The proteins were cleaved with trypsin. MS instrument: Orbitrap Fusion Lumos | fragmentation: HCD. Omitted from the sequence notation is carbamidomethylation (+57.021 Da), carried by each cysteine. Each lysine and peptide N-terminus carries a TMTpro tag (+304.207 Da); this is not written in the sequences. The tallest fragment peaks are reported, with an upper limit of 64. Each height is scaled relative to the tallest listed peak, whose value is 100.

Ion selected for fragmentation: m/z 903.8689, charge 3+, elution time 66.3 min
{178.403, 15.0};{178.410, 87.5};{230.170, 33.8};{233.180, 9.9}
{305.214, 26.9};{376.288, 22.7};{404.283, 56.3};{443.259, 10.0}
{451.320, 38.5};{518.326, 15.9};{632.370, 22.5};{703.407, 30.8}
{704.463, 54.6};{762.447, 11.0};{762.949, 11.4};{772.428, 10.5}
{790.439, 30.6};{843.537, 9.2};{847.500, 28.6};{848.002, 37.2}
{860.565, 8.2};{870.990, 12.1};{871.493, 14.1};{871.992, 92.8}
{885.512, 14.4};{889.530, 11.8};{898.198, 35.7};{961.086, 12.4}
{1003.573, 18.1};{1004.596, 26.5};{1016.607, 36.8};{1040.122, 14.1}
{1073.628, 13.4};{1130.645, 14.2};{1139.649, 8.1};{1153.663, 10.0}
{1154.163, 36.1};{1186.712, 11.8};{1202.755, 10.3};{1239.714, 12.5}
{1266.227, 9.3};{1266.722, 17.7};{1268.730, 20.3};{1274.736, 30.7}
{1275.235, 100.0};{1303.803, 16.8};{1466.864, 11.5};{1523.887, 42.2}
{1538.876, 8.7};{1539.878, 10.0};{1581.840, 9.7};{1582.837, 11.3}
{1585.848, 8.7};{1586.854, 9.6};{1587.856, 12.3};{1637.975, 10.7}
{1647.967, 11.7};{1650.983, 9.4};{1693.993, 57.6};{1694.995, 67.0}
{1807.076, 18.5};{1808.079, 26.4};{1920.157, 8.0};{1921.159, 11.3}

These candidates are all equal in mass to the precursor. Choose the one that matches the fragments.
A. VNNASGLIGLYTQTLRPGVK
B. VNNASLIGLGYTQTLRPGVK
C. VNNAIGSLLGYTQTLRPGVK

VNNASLIGLGYTQTLRPGVK, listed as B. Compare the matched b and y ions: 16 for A, 22 for B and 16 for C.

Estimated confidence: very strong
Peaks accounted for: intact tag = 305.214; a1 = 376.288; b1 = 404.283; y1 = 451.320; b2 = 518.326; b3 = 632.370; b4 = 703.407; y4 = 704.463; y11++ = 762.447; y11++ M+1 = 762.949; b5-H2O = 772.428; b5 = 790.439; y5-NH3 = 843.537; y13++ = 847.500; y13++ M+1 = 848.002; y5 = 860.565; b6-H2O = 885.512; precursor-NH3+++ = 898.198; b16++ = 1003.573; b7 = 1016.607; b8 = 1073.628; y19++ = 1153.663; b9 = 1186.712; y8 = 1202.755; y9 = 1303.803; y10 = 1466.864; y11 = 1523.887; y13 = 1693.993; y13 M+1 = 1694.995; y14 = 1807.076; y14 M+1 = 1808.079; y15 = 1920.157; y15 M+1 = 1921.159